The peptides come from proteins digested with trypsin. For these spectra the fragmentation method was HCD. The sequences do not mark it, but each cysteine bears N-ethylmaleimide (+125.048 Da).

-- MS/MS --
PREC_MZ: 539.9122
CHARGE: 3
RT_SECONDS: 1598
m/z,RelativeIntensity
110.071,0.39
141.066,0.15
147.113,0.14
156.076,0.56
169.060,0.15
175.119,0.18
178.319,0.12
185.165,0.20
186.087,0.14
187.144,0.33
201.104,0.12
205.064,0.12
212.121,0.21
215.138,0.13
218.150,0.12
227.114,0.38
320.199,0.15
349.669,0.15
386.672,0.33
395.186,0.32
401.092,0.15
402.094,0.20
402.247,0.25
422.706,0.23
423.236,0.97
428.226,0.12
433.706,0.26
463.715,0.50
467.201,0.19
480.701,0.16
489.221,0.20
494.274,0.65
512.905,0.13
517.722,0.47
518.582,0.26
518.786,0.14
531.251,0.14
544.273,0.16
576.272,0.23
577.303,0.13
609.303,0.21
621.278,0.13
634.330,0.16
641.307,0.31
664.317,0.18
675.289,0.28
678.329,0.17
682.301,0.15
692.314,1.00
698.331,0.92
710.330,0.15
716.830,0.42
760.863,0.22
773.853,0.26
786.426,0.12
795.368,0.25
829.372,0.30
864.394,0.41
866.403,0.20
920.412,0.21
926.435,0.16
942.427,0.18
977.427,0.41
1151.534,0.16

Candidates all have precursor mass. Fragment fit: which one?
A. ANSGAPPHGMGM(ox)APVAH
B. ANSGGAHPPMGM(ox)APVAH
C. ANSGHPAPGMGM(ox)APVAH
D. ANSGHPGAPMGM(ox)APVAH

Chosen: D (ANSGHPGAPMGM(ox)APVAH). Number of matched b and y ions: 16 for A, 19 for B, 19 for C and 23 for D.

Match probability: 0.99
Marked peaks:
y1 +H 156.076
y2 +A 227.114
y4 +PV 423.236
y4^2 212.121
y5 +A 494.274
y6 +M(ox) 641.307
y7 +G 698.331
y7^2 349.669
y8 +M 829.372
y9 +P 926.435
y9^2 463.715
y12 +PGA 1151.534
y12^2 576.272
y15^2 +SGH 716.830
y16^2 +N 773.853
b2 +AN 186.087
b5 +SGH 467.201
b7 +PG 621.278
b8 +A 692.314
b9^2 +P 395.186
b10 +M 920.412
b11 +G 977.427
b11^2 489.221
y7-CH4SO 634.330
y12-CH4SO^2 544.273
b2-NH3 169.060
b8-NH3 675.289
b9-NH3^2 386.672
b11-NH3^2 480.701
a8 664.317
p-CH4SO^3 518.582
int. GM(ox) 205.064
imm(H) 110.071